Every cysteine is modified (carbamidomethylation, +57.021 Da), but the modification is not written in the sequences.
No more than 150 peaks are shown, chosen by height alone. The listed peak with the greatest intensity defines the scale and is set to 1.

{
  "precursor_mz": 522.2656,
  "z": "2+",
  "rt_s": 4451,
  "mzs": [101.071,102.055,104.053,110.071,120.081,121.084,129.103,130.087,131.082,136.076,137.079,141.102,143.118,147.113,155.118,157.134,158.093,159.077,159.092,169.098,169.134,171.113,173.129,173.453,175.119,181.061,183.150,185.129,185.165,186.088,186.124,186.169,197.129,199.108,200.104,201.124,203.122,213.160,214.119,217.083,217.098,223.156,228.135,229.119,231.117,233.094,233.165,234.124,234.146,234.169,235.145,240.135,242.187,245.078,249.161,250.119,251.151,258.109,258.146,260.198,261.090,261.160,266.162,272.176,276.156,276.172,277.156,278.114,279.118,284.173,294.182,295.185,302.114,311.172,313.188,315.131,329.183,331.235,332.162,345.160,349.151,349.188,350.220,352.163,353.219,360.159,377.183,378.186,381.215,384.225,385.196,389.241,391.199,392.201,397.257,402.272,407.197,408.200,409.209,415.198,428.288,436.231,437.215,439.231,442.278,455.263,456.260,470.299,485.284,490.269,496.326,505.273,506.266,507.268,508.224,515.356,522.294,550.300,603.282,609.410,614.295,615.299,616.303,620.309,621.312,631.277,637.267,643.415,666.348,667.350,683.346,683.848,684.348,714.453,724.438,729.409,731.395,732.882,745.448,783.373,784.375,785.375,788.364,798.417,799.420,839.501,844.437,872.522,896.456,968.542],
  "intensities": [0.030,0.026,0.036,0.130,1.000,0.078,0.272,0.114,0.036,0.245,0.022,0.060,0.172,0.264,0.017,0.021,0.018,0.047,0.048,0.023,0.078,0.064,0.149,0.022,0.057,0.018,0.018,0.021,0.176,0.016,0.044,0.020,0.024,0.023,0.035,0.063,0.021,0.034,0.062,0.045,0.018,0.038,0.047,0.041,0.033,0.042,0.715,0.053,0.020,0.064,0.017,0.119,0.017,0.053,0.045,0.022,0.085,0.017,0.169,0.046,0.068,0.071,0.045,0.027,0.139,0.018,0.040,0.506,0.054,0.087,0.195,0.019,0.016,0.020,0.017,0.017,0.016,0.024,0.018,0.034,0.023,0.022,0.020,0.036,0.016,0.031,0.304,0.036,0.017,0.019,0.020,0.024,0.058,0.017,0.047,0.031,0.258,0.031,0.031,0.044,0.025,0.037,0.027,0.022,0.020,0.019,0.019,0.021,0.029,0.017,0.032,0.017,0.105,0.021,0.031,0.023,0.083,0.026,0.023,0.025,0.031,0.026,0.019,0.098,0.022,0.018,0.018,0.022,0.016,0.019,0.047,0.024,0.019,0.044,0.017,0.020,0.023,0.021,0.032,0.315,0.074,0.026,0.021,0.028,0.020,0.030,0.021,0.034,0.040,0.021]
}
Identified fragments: y1 at 147.113; y2 at 276.156; y3 at 407.197; y4 at 506.266; y5 at 620.309; y6 at 783.373; y7 at 896.456; b2 at 261.160; y1-18 at 129.103; y1-17 at 130.087; y2-18 at 258.146; y5-17 at 603.282; a2 at 233.165; int NV-28 at 186.124; int VM-28 at 203.122; int NV at 214.119; int VM at 231.117; int ME-28 at 233.094; int IY-28 at 249.161; int YN-28 at 250.119; int ME at 261.090; int IY at 277.156; int YN at 278.114; int NVM at 345.160; int VME at 360.159; int YNV at 377.183; int IYN at 391.199; int IYNV at 490.269; int YNVM at 508.224; imm. E at 102.055; imm. M at 104.053; imm. F at 120.081; imm. Y at 136.076; imm. F 13C at 121.084; imm. Y 13C at 137.079; a2 13C at 234.169; int YN 13C at 279.118; int YNV 13C at 378.186; int IYN 13C at 392.201; y3 13C at 408.200; y4 13C at 507.268; y5 13C at 621.312; y6 13C at 784.375; y6 13C2 at 785.375
ID: FIYNVMEK (0.99)
Formula: C49H74N10O13S
Cleavages seen: 7 of 7
Species: Fusobacterium nucleatum
Measured neutral mass: 1042.517 Da

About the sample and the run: Organism of origin: Fusobacterium nucleatum subsp. nucleatum ATCC 23726. The sample: strain: ATCC 23726; material: cells; genome: NZ_CP028109.1. For digestion, trypsin was used. Which instrument and fragmentation? Orbitrap Fusion and HCD.